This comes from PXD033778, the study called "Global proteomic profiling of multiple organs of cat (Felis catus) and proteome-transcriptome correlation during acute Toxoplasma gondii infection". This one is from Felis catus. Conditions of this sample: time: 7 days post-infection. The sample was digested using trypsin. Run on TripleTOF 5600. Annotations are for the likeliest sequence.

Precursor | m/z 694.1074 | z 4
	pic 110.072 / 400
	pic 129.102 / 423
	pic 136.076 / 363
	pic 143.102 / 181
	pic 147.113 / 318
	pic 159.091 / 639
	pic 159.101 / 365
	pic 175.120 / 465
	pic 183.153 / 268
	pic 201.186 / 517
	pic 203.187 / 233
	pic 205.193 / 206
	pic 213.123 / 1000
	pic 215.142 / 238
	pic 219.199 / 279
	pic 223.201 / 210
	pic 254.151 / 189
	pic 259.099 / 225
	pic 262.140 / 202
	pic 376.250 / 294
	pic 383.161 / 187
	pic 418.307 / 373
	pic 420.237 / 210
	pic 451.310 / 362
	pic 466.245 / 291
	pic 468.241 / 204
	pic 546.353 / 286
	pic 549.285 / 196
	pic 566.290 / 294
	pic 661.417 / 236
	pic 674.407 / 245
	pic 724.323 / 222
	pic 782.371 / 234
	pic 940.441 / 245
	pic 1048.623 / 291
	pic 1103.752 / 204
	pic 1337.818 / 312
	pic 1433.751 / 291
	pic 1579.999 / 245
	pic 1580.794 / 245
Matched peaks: y1+ 175.120, y3+ 466.245, y5+ 724.323, b2+ 546.353, b3+ 674.407, b6+ 1048.623, b9+ 1433.751, b10+ 1580.794, H immonium 110.072, Y immonium 136.076
Sequence: (itraq8)-LQQLFNHTM(ox)FVLEQEEYQR
Est. probability: 0.90
Modifications: an iTRAQ 8-plex tag on the N-terminus and oxidation on M9; Protein match: Myosin heavy chain 10 (MYH10, A0ABI7Z1Y0); Location: 483-501; Organism: Felis catus; Observed mass: 2772.400 Da